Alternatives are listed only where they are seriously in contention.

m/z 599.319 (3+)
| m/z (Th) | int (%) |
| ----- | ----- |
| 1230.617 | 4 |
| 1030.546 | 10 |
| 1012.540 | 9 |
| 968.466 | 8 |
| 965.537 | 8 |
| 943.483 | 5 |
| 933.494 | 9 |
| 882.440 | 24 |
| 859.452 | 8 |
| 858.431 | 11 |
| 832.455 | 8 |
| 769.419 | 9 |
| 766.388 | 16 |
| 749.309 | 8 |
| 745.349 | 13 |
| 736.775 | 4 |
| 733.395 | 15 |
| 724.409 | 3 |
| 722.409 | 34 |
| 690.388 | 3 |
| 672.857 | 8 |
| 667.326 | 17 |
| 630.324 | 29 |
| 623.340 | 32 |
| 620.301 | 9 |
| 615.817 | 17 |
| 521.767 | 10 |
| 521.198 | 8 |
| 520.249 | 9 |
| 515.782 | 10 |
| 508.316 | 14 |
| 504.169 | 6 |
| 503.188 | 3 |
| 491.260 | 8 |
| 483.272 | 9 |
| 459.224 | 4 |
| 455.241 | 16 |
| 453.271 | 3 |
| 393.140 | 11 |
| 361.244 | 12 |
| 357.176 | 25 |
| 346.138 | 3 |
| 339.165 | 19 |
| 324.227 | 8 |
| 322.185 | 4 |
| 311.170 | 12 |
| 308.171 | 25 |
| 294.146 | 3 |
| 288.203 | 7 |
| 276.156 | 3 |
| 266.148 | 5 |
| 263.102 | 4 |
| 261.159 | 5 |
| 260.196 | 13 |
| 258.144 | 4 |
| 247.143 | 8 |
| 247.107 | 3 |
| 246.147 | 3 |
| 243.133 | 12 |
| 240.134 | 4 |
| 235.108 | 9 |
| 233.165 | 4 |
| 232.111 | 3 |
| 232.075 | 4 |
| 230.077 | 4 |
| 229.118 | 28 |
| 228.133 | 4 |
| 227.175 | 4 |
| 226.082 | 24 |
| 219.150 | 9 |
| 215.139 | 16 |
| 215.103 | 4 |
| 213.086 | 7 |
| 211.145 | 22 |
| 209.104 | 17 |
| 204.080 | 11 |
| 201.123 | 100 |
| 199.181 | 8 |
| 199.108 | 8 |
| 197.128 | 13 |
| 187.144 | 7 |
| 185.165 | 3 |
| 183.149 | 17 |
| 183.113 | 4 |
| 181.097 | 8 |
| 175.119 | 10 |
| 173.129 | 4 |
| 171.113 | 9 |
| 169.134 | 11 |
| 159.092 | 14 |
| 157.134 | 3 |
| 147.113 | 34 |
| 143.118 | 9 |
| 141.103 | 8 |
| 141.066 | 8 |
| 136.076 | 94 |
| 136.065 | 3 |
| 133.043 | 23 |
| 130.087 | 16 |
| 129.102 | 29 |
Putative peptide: AHVFPDVPTVLESWAK (0.99)
Modified residues: none
Intensity explained: 30%
Bonds covered: 11 of 15
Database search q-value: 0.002
Precursor neutral mass: 1794.935 Da
Labelled peaks: 129.10 is y1-H2O, 130.09 is y1-NH3, 147.11 is y1, 159.09 is imm W, 201.12 is y2-NH3, 209.10 is b2, 308.17 is b3, 455.24 is b4, 459.22 is int(VFPD), 491.26 is y4, 515.78 is y9++, 620.30 is y5, 667.33 is b6, 733.40 is y6, 766.39 is b7, 832.46 is y7, 933.49 is y8, 1012.54 is y9-H2O, 1030.55 is y9
Likely also present: DLQYNDYC(+57.02)VDFTLK (3+, m/z 598.61): 229.12 is b2, 260.20 is y2, 357.18 is b3, 361.24 is y3, 508.32 is y4, 623.34 is y5, 722.41 is y6, 749.31 is b6, 882.44 is y7

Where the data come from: Sample source (organism): Psylliodes chrysocephalus. Recorded for this sample: material: whole body, adult females (pool of 4). The digest was prepared with trypsin. Precursors were fragmented using HCD; instrument: Q Exactive.